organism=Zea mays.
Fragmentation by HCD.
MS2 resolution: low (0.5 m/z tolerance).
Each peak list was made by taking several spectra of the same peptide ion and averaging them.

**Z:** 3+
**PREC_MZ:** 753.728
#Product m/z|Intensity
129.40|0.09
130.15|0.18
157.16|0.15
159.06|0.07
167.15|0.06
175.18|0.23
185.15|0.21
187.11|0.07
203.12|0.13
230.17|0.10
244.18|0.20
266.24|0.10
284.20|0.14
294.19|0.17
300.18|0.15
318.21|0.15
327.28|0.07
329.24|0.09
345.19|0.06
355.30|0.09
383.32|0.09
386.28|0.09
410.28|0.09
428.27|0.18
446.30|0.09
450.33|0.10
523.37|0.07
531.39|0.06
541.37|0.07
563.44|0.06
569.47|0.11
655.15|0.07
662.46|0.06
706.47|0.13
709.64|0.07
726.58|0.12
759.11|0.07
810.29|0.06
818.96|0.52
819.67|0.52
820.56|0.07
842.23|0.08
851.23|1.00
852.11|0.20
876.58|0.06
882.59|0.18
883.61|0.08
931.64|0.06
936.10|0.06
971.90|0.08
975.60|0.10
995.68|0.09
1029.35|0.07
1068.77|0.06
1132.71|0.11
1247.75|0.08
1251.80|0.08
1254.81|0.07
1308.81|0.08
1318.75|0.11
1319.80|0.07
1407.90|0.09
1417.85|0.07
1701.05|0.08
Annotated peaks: y16^2 = 851.23; a2 = 175.18; b2-H2O = 185.15; y1-NH3 = 130.15; b5-H2O = 428.27; y8 = 882.59; y2 = 294.19; b3-H2O = 300.18; b3 = 318.21; b2 = 203.12; y6 = 726.58; y10 = 1132.71; y12 = 1318.75; y4 = 450.33; b5 = 446.30; y9 = 995.68; y11 = 1247.75; y8+i = 883.61; y19^2 = 971.90; y16 = 1701.05; y16-H2O^2 = 842.23; y13^2 = 709.64; y13 = 1417.85; b6-H2O = 541.37; y12+i = 1319.80; y20^2 = 1029.35; a6 = 531.39; y18^2 = 936.10; y5 = 563.44
Sequence: TTDAGIPSVVADHIGVYLGVM[Oxidation]K
Probability correct: 99%
Mods: oxidation on M21
Elemental formula: C100H163N25O32S
Calculated monoisotopic mass: 2258.1617 Da
Backbone bonds with an ion: 15 of 21